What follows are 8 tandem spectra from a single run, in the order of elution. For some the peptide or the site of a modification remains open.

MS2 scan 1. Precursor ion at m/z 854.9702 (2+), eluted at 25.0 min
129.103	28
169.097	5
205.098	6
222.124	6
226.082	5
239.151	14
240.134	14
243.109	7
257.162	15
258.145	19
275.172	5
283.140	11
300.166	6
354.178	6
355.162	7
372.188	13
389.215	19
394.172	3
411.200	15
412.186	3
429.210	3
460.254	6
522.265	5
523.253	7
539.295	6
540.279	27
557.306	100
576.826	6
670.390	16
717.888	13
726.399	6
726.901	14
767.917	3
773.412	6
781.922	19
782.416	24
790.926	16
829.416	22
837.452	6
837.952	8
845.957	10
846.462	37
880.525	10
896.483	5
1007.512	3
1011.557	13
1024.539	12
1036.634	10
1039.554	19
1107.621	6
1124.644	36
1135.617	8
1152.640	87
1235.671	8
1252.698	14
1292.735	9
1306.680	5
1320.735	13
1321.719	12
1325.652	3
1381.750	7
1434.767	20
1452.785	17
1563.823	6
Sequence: KQAESERPILPANQK
Probability: 99%
Mods: none
Peak labels:
275.172,y2
389.215,y3
460.254,y4
557.306,y5
670.390,y6
880.525,y8
1036.634,y9
1252.698,y11
1381.750,y12
1452.785,y13
726.901,y13++
790.926,y14++
257.162,b2
829.416,b7
1039.554,b9
1152.640,b10
576.826,b10++
1320.735,b12
1434.767,b13
717.888,b13++
781.922,b14++
129.103,y1-H2O
258.145,y2-NH3
372.188,y3-NH3
540.279,y5-NH3
1235.671,y11-NH3
1563.823,y14-NH3
782.416,y14-NH3++
239.151,b2-H2O
240.134,b2-NH3
1135.617,b10-NH3
773.412,b14-NH3++
1011.557,a9
1124.644,a10
1292.735,a12
845.957,prec-H2O++
846.462,prec-NH3++
169.097,internal PA
243.109,internal NQ
283.140,internal PAN
411.200,internal PANQ

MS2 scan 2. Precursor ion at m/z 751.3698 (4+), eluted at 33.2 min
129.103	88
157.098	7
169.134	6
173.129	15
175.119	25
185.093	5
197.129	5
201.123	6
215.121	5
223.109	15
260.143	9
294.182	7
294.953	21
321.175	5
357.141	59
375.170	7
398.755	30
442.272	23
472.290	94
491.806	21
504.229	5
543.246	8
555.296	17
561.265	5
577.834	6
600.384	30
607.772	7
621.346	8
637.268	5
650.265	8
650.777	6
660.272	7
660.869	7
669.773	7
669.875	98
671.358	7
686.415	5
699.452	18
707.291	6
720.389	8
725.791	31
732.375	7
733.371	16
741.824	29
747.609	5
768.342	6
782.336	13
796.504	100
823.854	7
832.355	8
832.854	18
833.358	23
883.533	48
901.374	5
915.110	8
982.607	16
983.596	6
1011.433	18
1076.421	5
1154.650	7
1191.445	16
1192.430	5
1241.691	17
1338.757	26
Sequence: MKDN[+0.9840]EEREQSSDLTPSGDVSPVKPLSR
Probability: 40%
Runners-up: MKDNEEREQ[+0.9840]SSDLTPSGDVSPVKPLSR (confidence 25%); MKDNEEREQSSDLTPSGDVSPVKPLSR picked at isotope +1 (confidence 20%)
Peak labels (first sequence):
175.119,y1
472.290,y4
600.384,y5
699.452,y6
796.504,y7
398.755,y7++
883.533,y8
442.272,y8++
982.607,y9
491.806,y9++
1154.650,y11
577.834,y11++
1241.691,y12
621.346,y12++
1338.757,y13
669.875,y13++
720.389,y14++
915.110,y25+++
260.143,b2
375.170,b3
725.791,b12++
782.336,b13++
832.854,b14++
660.869,y13-H2O++
823.854,b14-H2O++
157.098,internal PS-CO
169.134,internal PV-CO
173.129,internal LS-CO
185.093,internal PS
197.129,internal PV
201.123,internal LS
357.141,internal PSGD
833.358,b14++ isotope

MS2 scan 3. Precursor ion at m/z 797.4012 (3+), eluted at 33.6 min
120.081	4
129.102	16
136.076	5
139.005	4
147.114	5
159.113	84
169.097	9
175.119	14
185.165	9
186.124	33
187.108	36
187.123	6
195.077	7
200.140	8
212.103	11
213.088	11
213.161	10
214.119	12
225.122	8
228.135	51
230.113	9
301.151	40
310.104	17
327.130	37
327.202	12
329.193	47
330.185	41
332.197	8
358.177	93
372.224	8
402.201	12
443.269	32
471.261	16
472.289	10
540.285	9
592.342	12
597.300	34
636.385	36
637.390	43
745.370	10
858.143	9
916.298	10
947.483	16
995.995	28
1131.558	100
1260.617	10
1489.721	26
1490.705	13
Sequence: SVNVSSNLVTQEPSPEETSTKR picked at isotope +1
Probability: 90%
Mods: none
Peak labels:
175.119,y1
592.342,y5
947.483,y8
1131.558,y10
1260.617,y11
1489.721,y13
745.370,y13++
187.108,b2
301.151,b3
169.097,b2-H2O
159.113,a2
327.202,internal NLV
402.201,internal SSNL

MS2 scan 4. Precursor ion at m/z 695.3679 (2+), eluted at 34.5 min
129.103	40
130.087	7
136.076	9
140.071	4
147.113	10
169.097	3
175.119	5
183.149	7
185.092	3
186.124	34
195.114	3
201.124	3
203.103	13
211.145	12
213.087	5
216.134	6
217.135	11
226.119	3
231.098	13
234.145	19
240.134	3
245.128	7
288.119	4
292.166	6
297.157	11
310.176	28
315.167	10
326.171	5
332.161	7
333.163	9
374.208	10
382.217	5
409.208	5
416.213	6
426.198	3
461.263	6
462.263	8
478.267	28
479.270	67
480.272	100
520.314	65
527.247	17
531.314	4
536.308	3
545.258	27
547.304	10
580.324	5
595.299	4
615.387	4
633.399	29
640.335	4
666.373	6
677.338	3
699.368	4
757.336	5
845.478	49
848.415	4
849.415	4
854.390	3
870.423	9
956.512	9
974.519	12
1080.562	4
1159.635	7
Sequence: TEGKEPDIPLYK
Probability: 99%
Mods: none
Peak labels:
147.113,y1
310.176,y2
520.314,y4
633.399,y5
845.478,y7
974.519,y8
1159.635,y10
580.324,y10++
231.098,b2
288.119,b3
416.213,b4
545.258,b5
757.336,b7
870.423,b8
1080.562,b10
129.103,y1-H2O
130.087,y1-NH3
292.166,y2-H2O
956.512,y8-H2O
213.087,b2-H2O
527.247,b5-H2O
203.103,a2
183.149,internal IP-CO
186.124,internal GK
211.145,internal IP
297.157,internal EGK-H2O
315.167,internal EGK
326.171,internal PDI
374.208,internal PLY
536.308,internal PDIPL
699.368,internal PDIPLY
136.076,imm(Y)

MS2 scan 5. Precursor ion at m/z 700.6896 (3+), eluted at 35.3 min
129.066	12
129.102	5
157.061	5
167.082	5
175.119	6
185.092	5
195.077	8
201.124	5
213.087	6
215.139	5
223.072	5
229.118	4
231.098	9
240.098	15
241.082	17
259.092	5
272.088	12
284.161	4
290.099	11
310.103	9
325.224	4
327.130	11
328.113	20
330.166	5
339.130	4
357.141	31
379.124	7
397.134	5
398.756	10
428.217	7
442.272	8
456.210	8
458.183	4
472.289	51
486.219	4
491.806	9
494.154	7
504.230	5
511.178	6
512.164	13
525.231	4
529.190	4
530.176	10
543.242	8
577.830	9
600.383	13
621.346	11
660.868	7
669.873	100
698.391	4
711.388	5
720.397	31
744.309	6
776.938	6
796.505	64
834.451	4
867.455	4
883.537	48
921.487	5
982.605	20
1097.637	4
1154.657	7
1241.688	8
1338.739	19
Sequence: EQSSDLTPSGDVSPVKPLSR picked at isotope +1
Probability: 55%
Runners-up: EQ[+0.9840]SSDLTPSGDVSPVKPLSR (confidence 30%)
Peak labels (first sequence):
175.119,y1
472.289,y4
600.383,y5
796.505,y7
398.756,y7++
883.537,y8
442.272,y8++
982.605,y9
491.806,y9++
1097.637,y10
1154.657,y11
577.830,y11++
1241.688,y12
621.346,y12++
1338.739,y13
669.873,y13++
720.397,y14++
776.938,y15++
834.451,y16++
921.487,y18++
660.868,y13-H2O++
711.388,y14-H2O++
240.098,b2-H2O
241.082,b2-NH3
327.130,b3-H2O
328.113,b3-NH3
529.190,b5-H2O
530.176,b5-NH3
744.309,b7-NH3
167.082,internal PS-H2O
185.092,internal PS
201.124,internal LS
215.139,internal LT
229.118,internal DL
272.088,internal SSD-H2O
284.161,internal VSP
290.099,internal SSD
325.224,internal PVK
330.166,internal DLT
357.141,internal PSGD
456.210,internal PSGDV
543.242,internal PSGDVS

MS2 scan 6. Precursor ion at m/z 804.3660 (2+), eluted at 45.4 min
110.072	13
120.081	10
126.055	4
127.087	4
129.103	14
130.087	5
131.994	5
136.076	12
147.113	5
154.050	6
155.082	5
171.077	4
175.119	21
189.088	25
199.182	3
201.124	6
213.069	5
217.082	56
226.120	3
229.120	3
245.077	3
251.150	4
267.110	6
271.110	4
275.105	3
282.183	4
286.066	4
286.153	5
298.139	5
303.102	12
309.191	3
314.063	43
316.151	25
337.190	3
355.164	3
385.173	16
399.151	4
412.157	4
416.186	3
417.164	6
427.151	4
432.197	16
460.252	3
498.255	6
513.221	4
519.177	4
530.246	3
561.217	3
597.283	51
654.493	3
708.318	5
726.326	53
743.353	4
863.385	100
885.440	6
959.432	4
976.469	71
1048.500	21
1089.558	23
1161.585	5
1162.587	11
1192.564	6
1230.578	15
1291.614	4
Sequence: [+43.0058]-SEVC[+57.0215]ILHEYMQR
Probability: 98%
Mods: carbamylation on the N-terminus and carbamidomethylation on C4
Peak labels:
175.119,y1
597.283,y4
726.326,y5
863.385,y6
432.197,y6++
976.469,y7
1089.558,y8
286.153,y2-NH3
708.318,y5-H2O
201.124,internal EV-CO
229.120,internal EV
251.150,internal LH
267.110,internal HE
561.217,internal HEYM
110.072,imm(H)
136.076,imm(Y)

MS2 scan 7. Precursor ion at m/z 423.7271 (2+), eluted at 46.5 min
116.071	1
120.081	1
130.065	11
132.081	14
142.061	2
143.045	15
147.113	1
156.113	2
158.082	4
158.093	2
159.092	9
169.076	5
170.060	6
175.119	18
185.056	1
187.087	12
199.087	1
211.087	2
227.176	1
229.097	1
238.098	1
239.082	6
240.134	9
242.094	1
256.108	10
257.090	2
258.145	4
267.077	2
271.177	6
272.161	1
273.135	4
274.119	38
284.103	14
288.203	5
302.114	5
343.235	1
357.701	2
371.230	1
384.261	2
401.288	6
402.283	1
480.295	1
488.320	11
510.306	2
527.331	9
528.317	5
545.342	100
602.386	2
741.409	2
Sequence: N[+0.9840]WGSLLR
Probability: 99%
Mods: deamidation on N1
Peak labels:
175.119,y1
288.203,y2
401.288,y3
488.320,y4
545.342,y5
302.114,b2
158.093,y1-NH3
271.177,y2-NH3
384.261,y3-NH3
527.331,y5-H2O
528.317,y5-NH3
357.701,y6-NH3++
284.103,b2-H2O
274.119,a2
227.176,internal LL
240.134,internal GSL-H2O
258.145,internal GSL
371.230,internal GSLL
159.092,imm(W)

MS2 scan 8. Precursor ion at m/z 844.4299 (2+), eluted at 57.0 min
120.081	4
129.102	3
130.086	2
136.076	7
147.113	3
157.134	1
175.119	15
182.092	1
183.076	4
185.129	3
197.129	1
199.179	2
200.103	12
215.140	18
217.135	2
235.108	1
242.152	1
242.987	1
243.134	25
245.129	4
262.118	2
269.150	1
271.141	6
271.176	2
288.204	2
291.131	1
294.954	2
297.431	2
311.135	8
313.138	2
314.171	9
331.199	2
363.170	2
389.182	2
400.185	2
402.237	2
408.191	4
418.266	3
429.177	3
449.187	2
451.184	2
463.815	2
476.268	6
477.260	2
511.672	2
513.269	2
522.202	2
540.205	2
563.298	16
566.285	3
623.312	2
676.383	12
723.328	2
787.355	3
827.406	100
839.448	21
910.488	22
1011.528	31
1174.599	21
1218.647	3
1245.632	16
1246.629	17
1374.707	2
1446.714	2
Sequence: LEAQAYTAYLSGMLR picked at isotope +1
Probability: 90%
Mods: none
Peak labels:
175.119,y1
288.204,y2
476.268,y4
563.298,y5
676.383,y6
839.448,y7
910.488,y8
1011.528,y9
1174.599,y10
1245.632,y11
243.134,b2
314.171,b3
513.269,b5
271.176,y2-NH3
215.140,a2
200.103,internal AQ
235.108,internal AY
271.141,internal AQA
363.170,internal QAY
400.185,internal EAQA
136.076,imm(Y)
1246.629,y11 isotope

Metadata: Biological source: Homo sapiens. The sample was digested using trypsin. Fragmentation type: HCD.